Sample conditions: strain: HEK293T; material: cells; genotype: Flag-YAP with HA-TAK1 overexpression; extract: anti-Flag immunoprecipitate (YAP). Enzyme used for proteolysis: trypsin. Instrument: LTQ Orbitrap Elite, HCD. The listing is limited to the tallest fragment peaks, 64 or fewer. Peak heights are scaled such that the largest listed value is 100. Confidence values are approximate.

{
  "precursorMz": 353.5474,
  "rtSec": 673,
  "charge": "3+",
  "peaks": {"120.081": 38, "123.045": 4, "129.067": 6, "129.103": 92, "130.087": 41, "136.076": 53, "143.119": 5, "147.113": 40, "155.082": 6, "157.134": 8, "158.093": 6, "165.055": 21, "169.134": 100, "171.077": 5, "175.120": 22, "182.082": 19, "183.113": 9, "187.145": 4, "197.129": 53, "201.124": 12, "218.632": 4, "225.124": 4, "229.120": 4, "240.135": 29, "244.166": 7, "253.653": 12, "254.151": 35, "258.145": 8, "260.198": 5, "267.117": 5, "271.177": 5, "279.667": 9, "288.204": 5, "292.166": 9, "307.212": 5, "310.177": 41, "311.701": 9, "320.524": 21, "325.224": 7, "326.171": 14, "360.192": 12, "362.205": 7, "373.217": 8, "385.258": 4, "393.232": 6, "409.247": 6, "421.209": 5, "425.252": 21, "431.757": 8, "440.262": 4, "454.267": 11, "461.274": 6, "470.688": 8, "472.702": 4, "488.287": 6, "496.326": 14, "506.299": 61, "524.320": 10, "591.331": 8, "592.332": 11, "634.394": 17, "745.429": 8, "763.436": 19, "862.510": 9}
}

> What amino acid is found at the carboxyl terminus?
Residue: lysine (K).

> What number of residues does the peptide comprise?
9 residues.

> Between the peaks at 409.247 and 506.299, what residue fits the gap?
The spacing of 97.052 matches proline (P), whose residue mass is 97.053.

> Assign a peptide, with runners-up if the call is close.
VPVEKPVYK (very high, 99%)

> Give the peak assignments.
147.113 -> y1, 310.177 -> y2, 409.247 -> y3, 506.299 -> y4, 253.653 -> y4^2, 634.394 -> y5, 763.436 -> y6, 862.510 -> y7, 431.757 -> y7^2, 320.524 -> y8^3, 197.129 -> b2, 129.103 -> y1-H2O, 130.087 -> y1-NH3, 292.166 -> y2-H2O, 488.287 -> y4-H2O, 745.429 -> y6-H2O, 373.217 -> y6-H2O^2, 169.134 -> a2, 201.124 -> internal-VE-CO, 229.120 -> internal-VE, 240.135 -> internal-EK-H2O, 258.145 -> internal-EK, 325.224 -> internal-KPV, 326.171 -> internal-PVE, 360.192 -> internal-PVY, 454.267 -> internal-PVEK, 136.076 -> imm(Y)